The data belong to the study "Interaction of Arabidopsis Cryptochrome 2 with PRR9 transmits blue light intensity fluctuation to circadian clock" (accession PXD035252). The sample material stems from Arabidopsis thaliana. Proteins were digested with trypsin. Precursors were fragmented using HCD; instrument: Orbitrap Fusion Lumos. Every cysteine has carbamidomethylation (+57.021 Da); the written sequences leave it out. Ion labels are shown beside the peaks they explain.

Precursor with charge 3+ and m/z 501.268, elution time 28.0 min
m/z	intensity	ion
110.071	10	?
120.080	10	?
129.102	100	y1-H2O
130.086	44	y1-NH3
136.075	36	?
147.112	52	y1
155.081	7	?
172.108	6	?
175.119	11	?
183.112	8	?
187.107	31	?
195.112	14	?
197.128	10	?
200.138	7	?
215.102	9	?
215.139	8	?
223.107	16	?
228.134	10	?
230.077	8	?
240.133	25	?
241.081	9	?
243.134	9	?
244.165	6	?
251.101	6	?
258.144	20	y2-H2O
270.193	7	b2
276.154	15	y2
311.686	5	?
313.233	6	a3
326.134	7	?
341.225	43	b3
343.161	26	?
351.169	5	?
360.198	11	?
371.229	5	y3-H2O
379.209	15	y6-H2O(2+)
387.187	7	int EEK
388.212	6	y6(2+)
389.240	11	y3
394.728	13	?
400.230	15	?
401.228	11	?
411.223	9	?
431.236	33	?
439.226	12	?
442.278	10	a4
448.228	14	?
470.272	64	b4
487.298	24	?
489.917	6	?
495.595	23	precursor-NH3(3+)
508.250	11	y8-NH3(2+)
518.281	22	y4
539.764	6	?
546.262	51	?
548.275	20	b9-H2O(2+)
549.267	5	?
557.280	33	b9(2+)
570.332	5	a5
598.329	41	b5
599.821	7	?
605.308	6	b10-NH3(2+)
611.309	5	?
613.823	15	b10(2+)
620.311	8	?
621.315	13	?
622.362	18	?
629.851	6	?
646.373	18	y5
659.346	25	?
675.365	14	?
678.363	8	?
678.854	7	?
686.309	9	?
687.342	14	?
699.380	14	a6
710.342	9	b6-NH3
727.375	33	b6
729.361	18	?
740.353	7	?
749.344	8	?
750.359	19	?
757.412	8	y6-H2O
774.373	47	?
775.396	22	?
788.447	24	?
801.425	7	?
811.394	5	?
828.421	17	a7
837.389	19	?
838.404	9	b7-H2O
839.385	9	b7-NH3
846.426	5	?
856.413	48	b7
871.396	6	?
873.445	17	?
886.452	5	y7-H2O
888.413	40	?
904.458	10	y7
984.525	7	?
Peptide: RLAEQEEKELEK
Probability: 99%
Also possible: none close
Modifications: none; Monoisotopic mass: 1500.7784 Da; Share of listed intensity explained: 46%